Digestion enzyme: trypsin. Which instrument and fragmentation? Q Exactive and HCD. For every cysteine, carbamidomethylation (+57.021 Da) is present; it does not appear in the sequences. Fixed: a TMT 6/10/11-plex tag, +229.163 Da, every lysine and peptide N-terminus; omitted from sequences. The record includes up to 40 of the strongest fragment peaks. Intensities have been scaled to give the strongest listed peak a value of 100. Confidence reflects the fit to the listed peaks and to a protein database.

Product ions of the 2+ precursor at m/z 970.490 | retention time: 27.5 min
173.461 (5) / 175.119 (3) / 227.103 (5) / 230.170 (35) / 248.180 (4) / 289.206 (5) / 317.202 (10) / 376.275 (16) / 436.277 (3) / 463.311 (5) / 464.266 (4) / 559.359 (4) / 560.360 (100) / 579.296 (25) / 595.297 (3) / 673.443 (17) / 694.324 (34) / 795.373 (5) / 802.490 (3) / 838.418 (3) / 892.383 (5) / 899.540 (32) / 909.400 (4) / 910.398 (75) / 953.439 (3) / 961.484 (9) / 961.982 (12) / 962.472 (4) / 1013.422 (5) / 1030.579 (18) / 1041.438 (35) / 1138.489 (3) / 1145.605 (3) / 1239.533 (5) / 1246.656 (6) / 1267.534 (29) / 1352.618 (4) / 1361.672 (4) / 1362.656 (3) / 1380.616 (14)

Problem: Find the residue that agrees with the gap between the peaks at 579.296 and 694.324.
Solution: gap=115.028; residue=aspartate (D); residue mass=115.027

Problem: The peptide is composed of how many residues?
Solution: Its length is 13 residues.

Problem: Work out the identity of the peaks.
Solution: 376.275 -> y1 +K; 463.311 -> y2 +S; 560.360 -> y3 +P; 673.443 -> y4 +I; 802.490 -> y5 +E; 899.540 -> y6 +P; 1030.579 -> y7 +M; 1145.605 -> y8 +D; 1246.656 -> y9 +T; 1361.672 -> y10 +D; 317.202 -> b1 +S; 464.266 -> b2 +F; 579.296 -> b3 +D; 694.324 -> b4 +D; 795.373 -> b5 +T; 910.398 -> b6 +D; 1041.438 -> b7 +M; 1138.489 -> b8 +P; 1267.534 -> b9 +E; 1380.616 -> b10 +I; 892.383 -> b6-H2O; 289.206 -> a1; 436.277 -> a2; 1239.533 -> a9; 1352.618 -> a10; 961.484 -> precursor-H2O++; 961.982 -> precursor-NH3++; 227.103 -> internal-PE; 230.170 -> cleaved tag

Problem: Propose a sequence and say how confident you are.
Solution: SFDDTDMPEIPSK, probability 0.99

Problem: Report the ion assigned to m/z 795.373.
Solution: The peak at m/z 795.373 belongs to b5, i.e. the first 5 residues (SFDDT), charge 1+.